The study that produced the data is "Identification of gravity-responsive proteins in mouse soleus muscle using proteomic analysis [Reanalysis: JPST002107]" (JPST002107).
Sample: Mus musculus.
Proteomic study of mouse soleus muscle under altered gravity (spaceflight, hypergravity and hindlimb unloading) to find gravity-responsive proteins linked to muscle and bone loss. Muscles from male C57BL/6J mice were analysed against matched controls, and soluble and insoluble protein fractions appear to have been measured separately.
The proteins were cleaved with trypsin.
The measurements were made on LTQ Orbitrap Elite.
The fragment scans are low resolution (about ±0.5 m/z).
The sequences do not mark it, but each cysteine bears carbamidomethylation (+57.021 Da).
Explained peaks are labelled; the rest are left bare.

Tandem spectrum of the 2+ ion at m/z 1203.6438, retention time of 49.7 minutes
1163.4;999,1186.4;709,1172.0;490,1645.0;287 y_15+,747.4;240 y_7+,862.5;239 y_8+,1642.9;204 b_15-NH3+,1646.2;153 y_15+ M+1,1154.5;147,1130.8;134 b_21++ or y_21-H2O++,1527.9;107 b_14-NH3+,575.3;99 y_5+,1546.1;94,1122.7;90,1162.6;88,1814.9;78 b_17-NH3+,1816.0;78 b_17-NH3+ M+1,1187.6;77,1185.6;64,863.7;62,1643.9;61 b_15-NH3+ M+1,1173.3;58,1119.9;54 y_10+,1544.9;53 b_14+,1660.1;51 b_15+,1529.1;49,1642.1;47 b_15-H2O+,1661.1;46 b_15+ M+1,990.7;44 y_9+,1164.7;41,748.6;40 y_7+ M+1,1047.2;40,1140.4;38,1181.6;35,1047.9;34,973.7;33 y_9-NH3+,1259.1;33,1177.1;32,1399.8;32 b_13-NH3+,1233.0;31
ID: QVASM[+15.9949]TKPTTIIEKN[+0.9840]GDTITIK 0.70; QVASMTKP[+15.9949]TTIIEKN[+0.9840]GDTITIK 0.15
Positional isomers that this scan does not fully resolve.
Species: Mus musculus